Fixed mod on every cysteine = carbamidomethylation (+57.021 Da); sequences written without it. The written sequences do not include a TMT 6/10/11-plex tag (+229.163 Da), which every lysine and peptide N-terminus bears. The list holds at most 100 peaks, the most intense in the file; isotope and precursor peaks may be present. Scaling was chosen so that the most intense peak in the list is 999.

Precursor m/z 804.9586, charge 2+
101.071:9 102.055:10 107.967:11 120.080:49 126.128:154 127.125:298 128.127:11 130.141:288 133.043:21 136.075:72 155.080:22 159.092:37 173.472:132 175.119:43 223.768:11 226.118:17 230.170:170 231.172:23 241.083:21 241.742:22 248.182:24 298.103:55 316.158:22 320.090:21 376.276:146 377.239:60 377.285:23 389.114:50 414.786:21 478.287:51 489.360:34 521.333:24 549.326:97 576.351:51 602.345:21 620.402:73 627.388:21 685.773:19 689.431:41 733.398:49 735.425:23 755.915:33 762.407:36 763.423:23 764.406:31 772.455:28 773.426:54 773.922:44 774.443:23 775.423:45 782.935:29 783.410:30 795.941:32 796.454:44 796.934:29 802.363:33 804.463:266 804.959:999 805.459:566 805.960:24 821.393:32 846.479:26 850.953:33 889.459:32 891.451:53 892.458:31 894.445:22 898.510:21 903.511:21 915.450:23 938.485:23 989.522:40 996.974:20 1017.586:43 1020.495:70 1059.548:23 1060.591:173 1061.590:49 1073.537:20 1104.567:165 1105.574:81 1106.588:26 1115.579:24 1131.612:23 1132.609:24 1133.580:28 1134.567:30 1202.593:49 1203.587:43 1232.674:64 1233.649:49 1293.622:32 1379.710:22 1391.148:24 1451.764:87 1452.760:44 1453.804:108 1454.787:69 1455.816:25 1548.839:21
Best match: FTAPEVDMLK
Confidence in the match: 99%
Close rivals: none in contention
Mods: only the fixed ones
Molecular formula: C68[13C]8H123N13[15N]2O20S
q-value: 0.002
Residues whose order the peaks leave open: P4-E5
Explained peaks: 102.055 = immonium E | 120.080 = immonium F | 126.128 = reporter ion | 127.125 = reporter ion | 128.127 = reporter ion | 130.141 = reporter ion | 230.170 = intact tag | 231.172 = intact tag iso1 | 376.276 = y(1) | 377.239 = b(1) | 478.287 = b(2) | 489.360 = y(2) | 521.333 = a(3) | 549.326 = b(3) | 620.402 = y(3) | 735.425 = y(4) | 775.423 = b(5) | 795.941 = precursor-H2O++ | 796.454 = precursor-NH3++ | 804.959 = precursor++ | 805.459 = precursor++ iso1 | 805.960 = precursor++ iso2 | 989.522 = b(7) | 1060.591 = y(7) | 1061.590 = y(7) iso1 | 1131.612 = y(8) | 1132.609 = y(8) iso1 | 1232.674 = y(9) | 1233.649 = b(9)

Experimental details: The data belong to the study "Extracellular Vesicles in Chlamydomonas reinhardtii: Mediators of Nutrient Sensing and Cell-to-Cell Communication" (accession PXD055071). The biological source of the sample is Chlamydomonas reinhardtii. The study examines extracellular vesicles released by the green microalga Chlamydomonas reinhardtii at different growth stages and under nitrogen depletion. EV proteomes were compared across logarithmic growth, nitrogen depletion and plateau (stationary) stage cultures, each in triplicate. Protein cleavage by trypsin. How were the spectra acquired? On Orbitrap Fusion, using HCD.